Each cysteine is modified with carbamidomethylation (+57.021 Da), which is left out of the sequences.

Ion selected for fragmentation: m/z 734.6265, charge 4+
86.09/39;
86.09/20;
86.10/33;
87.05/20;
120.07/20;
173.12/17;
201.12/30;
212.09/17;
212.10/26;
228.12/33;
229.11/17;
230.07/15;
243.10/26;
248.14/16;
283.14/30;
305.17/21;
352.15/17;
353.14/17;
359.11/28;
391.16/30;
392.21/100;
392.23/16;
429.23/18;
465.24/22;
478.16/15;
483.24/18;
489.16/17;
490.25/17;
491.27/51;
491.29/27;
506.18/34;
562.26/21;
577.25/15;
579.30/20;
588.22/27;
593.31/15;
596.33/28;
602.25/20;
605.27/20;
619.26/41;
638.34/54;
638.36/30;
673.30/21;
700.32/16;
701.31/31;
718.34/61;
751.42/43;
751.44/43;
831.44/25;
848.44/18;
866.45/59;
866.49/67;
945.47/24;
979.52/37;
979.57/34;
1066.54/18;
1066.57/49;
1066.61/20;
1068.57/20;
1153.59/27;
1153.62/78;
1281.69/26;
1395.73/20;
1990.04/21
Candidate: VDNEFIINPNASLLNQSSLDLFVSGTK
Probability: 90%
Mods: none
Calculated mass: 2934.4975 Da
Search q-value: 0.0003
Organism: Helicobacter pylori
Order not shown by the fragments: V1-F5, P9-L14, V23-K27
Peaks accounted for:
86.09/39 = ?;
86.09/20 = immonium L/I;
86.10/33 = ?;
87.05/20 = ?;
120.07/20 = ?;
173.12/17 = ?;
201.12/30 = ?;
212.09/17 = ?;
212.10/26 = ?;
228.12/33 = ?;
229.11/17 = ?;
230.07/15 = ?;
243.10/26 = ?;
248.14/16 = ?;
283.14/30 = ?;
305.17/21 = ?;
352.15/17 = ?;
353.14/17 = ?;
359.11/28 = ?;
391.16/30 = internal-NEF;
392.21/100 = ?;
392.23/16 = ?;
429.23/18 = ?;
465.24/22 = ?;
478.16/15 = ?;
483.24/18 = ?;
489.16/17 = ?;
490.25/17 = ?;
491.27/51 = ?;
491.29/27 = y5;
506.18/34 = ?;
562.26/21 = ?;
577.25/15 = ?;
579.30/20 = ?;
588.22/27 = b5-NH3;
593.31/15 = ?;
596.33/28 = ?;
602.25/20 = ?;
605.27/20 = b5;
619.26/41 = ?;
638.34/54 = y6;
638.36/30 = ?;
673.30/21 = ?;
700.32/16 = b6-H2O;
701.31/31 = b6-NH3;
718.34/61 = b6;
751.42/43 = ?;
751.44/43 = y7;
831.44/25 = b7;
848.44/18 = y8-H2O;
866.45/59 = y8;
866.49/67 = ?;
945.47/24 = b8;
979.52/37 = ?;
979.57/34 = y9;
1066.54/18 = ?;
1066.57/49 = y10;
1066.61/20 = ?;
1068.57/20 = ?;
1153.59/27 = ?;
1153.62/78 = y11;
1281.69/26 = y12;
1395.73/20 = y13;
1990.04/21 = ?

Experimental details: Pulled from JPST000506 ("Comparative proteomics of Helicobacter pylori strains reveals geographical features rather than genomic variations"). Recorded for this sample: organism: Helicobacter pylori. Proteins were cut into peptides with trypsin.